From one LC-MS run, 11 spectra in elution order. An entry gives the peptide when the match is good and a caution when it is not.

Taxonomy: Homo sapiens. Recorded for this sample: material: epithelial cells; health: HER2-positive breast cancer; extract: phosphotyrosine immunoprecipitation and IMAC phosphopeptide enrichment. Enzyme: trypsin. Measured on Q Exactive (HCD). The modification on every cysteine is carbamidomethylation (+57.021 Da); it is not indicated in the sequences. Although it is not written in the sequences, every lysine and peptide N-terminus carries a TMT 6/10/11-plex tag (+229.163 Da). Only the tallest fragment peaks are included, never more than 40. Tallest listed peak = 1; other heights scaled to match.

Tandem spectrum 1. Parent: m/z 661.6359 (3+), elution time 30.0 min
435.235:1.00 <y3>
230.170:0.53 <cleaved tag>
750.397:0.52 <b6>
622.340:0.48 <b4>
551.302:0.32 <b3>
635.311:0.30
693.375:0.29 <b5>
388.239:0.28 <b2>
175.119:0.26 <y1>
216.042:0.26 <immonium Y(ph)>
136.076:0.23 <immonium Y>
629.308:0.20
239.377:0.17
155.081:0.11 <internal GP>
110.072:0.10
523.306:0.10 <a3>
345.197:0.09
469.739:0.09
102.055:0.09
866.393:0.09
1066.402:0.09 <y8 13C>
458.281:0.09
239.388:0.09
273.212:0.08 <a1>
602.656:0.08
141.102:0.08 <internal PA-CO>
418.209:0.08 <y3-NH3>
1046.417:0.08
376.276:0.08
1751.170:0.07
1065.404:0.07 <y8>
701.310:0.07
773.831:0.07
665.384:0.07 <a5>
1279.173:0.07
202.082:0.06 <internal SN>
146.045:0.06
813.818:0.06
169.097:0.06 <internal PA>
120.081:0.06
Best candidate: ASYAAGPASNY(+79.97)ADPYR
Estimated probability: 95%
Modified residues: phosphorylation on Y11 | Formula: C82[13C]4H125N21[15N]O30P | Precursor error: +4.3 ppm | Bond coverage: 8 of 15

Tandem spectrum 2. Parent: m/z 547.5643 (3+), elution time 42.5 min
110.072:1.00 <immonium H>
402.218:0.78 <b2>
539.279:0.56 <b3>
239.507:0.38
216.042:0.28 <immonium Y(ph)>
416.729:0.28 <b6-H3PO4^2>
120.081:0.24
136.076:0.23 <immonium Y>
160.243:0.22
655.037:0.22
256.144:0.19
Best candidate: GDHPLT(+79.97)PGSHY(+79.97)A
Estimated probability: 60%
Not ruled out: GDHPLT(+79.97)PGS(+79.97)HYA 30%
These differ only in where the modification sits.

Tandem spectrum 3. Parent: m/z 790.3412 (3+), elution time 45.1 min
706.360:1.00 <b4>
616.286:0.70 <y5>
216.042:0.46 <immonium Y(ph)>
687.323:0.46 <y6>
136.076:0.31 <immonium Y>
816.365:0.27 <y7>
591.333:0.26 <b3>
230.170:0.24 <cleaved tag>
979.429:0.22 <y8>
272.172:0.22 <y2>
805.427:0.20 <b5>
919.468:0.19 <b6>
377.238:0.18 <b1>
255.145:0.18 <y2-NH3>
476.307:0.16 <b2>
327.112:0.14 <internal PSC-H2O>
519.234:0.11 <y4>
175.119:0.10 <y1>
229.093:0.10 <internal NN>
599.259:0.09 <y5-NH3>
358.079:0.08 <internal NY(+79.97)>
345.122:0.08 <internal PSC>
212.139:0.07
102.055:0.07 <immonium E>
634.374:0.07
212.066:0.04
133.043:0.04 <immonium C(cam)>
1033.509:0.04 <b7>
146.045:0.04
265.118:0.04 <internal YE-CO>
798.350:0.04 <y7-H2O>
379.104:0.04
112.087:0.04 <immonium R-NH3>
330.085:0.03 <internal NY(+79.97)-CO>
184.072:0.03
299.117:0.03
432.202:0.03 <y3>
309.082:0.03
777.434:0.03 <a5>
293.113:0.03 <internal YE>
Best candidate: FVDDVNNNY(+79.97)YEAPSCPR
Estimated probability: 98%
Modified residues: phosphorylation on Y9 | Formula: C97[13C]4H147N25[15N]O36PS | Precursor error: -0.7 ppm | Bond coverage: 15 of 16

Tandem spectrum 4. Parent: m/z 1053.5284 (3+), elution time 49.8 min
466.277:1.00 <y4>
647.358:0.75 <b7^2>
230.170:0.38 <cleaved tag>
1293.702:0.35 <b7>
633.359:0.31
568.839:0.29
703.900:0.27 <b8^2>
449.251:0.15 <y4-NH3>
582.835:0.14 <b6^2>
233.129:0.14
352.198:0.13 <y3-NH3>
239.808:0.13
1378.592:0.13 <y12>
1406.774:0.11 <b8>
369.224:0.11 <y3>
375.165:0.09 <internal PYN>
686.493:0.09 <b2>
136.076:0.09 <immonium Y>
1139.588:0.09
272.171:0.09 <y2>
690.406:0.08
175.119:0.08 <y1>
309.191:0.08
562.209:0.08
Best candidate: VKEEGYELPYNPATDDY(+79.97)AVPPPR
Estimated probability: 85%
Modified residues: phosphorylation on Y17 | Formula: C135[13C]8H215N30[15N]2O46P | Precursor error: +6.9 ppm | Bond coverage: 9 of 22

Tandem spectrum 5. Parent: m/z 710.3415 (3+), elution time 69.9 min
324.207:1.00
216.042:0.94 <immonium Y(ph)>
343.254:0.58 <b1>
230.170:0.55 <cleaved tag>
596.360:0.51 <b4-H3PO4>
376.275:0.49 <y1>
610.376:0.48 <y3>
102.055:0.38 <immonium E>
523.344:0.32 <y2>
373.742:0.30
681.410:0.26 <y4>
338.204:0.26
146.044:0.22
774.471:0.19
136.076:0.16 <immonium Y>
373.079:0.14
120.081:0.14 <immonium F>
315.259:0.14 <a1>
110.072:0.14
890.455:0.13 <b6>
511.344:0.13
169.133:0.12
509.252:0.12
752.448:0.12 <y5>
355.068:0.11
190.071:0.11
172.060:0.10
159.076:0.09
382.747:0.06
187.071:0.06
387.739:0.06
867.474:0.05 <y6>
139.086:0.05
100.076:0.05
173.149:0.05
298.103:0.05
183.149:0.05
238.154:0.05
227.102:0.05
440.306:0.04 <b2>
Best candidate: LPSS(+79.97)PVY(+79.97)EDAASFK
Estimated probability: 80%
Not ruled out: LPS(+79.97)SPVY(+79.97)EDAASFK 15%
These differ only in where the modification sits.

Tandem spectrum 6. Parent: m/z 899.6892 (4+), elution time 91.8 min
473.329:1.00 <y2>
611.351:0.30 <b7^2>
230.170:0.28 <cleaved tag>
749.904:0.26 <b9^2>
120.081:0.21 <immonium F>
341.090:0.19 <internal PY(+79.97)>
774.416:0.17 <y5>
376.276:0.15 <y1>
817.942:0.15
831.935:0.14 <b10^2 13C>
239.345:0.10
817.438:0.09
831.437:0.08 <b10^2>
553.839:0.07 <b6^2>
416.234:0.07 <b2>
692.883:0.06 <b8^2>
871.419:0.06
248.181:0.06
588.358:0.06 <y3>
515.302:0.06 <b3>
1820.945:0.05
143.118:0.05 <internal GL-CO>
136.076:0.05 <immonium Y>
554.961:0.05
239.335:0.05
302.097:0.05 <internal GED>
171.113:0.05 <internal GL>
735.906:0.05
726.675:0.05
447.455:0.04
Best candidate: GEVPKHDYNYPY(+79.97)VDSSDFGLGEDPK
Estimated probability: 45%
Not ruled out: GEVPKHDYNY(+79.97)PYVDSSDFGLGEDPK 30%; GEVPKHDYNYPYVDSS(+79.97)DFGLGEDPK 5%; GEVPKHDYNYPYVDS(+79.97)SDFGLGEDPK 5%
These differ only in where the modification sits.

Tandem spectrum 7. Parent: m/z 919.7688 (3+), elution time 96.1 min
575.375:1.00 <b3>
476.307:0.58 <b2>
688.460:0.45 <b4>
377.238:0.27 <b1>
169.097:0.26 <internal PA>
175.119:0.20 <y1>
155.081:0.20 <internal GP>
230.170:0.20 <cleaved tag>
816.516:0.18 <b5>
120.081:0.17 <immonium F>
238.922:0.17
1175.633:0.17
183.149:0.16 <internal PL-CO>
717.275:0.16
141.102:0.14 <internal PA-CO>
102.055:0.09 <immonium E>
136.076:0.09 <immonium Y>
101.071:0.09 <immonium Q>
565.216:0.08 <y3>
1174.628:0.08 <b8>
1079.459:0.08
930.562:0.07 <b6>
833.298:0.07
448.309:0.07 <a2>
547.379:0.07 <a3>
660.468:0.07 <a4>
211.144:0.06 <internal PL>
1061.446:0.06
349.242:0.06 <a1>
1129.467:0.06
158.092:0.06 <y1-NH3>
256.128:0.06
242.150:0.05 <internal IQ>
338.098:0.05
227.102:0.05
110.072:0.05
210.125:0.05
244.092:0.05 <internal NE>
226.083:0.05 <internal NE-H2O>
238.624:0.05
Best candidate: FVVIQNEDLGPAS(+79.97)PLDSTFY(+79.97)R
Estimated probability: 55%
Not ruled out: FVVIQNEDLGPASPLDST(+79.97)FY(+79.97)R 15%; FVVIQNEDLGPASPLDS(+79.97)TFY(+79.97)R 15%
These differ only in where the modification sits.

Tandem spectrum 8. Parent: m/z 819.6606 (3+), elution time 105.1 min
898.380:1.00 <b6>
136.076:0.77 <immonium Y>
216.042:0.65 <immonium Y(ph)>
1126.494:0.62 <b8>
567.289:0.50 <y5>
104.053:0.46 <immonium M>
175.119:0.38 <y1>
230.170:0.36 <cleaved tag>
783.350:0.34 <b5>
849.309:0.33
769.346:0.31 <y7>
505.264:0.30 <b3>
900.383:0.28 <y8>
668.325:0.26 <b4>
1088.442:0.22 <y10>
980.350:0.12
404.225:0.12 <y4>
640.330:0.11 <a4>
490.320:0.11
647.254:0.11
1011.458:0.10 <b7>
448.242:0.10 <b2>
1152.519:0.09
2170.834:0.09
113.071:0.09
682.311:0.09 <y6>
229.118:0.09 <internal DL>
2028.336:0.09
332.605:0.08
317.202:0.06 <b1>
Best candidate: SMGYDDLDY(+79.97)GMMSDYGTAR
Estimated probability: 99%
Modified residues: phosphorylation on Y9 | Formula: C97[13C]4H151N23[15N]O39PS3 | Precursor error: +1.0 ppm | Bond coverage: 15 of 18

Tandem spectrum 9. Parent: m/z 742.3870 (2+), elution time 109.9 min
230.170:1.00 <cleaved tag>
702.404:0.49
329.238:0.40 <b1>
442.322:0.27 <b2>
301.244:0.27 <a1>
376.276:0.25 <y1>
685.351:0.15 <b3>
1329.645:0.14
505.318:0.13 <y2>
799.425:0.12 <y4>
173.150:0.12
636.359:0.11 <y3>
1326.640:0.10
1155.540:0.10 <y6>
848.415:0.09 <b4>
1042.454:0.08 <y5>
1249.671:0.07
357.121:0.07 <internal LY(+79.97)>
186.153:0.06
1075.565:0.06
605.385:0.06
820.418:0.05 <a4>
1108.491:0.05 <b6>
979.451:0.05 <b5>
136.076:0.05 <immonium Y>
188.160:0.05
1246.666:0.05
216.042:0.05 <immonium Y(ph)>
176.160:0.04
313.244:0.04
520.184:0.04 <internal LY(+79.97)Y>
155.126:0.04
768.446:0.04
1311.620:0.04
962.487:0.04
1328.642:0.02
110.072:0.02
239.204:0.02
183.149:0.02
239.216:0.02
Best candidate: VLY(+79.97)YMEK
Estimated probability: 98%
Modified residues: phosphorylation on Y3 | Formula: C61[13C]8H109N10[15N]2O19PS | Precursor error: -0.3 ppm | Bond coverage: 6 of 6

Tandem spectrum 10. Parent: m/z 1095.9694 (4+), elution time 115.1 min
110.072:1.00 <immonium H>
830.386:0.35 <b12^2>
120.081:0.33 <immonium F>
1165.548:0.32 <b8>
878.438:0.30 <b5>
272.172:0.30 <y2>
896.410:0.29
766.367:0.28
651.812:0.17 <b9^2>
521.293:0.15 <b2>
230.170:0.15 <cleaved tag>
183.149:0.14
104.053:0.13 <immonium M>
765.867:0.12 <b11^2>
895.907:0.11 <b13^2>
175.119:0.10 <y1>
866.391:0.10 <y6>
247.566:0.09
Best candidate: YQLEDESAHLDEMPLMMSEEGFENEESDY(+79.97)HTLPR
Estimated probability: 85%
Modified residues: phosphorylation on Y29 | Formula: C181[13C]4H276N44[15N]O70PS3 | Precursor error: +1.4 ppm | Bond coverage: 10 of 33

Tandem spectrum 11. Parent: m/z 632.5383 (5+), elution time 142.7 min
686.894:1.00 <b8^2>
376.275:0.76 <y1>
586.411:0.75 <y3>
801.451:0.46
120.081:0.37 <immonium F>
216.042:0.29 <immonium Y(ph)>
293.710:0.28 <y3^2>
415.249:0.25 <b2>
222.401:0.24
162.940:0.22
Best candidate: NALKQETEVELY(+79.97)NEFPEPIK
Estimated probability: 60%